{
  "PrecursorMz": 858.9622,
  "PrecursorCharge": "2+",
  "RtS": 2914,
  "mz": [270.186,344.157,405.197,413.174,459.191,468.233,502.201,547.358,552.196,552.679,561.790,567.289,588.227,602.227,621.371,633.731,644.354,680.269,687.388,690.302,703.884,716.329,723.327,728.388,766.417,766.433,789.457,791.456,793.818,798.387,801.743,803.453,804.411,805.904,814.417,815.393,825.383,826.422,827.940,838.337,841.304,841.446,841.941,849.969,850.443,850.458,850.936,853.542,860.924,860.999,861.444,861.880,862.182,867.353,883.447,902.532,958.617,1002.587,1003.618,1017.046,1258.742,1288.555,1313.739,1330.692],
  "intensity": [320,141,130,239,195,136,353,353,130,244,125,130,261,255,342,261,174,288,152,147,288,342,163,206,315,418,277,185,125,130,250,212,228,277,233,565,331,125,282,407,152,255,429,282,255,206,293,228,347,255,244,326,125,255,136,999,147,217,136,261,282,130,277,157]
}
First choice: [Carbamidomethyl]-GAGTDEKVLTEIIASR [uncertain, 60%]
Fragment assignments: 344.157 is b4 | 459.191 is b5 | 588.227 is b6 | 621.371 is y11-NH3(2+) | 687.388 is y12(2+) | 716.329 is b7 | 728.388 is b14(2+) | 766.417 is y14(2+) | 789.457 is y7 | 815.393 is b8 | 849.969 is prec-H2O(2+) | 850.443 is prec-NH3(2+) | 902.532 is y8 | 1258.742 is y11

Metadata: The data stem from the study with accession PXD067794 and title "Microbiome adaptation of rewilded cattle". Origin (species): Bos taurus. Experimental condition: material: feces; setting: rewilded free-ranging herd, forest and coastal foraging; extract: microbial cell protein, in-gel tryptic digest. Proteolytic enzyme: trypsin. The mass spectrometer was timsTOF Pro.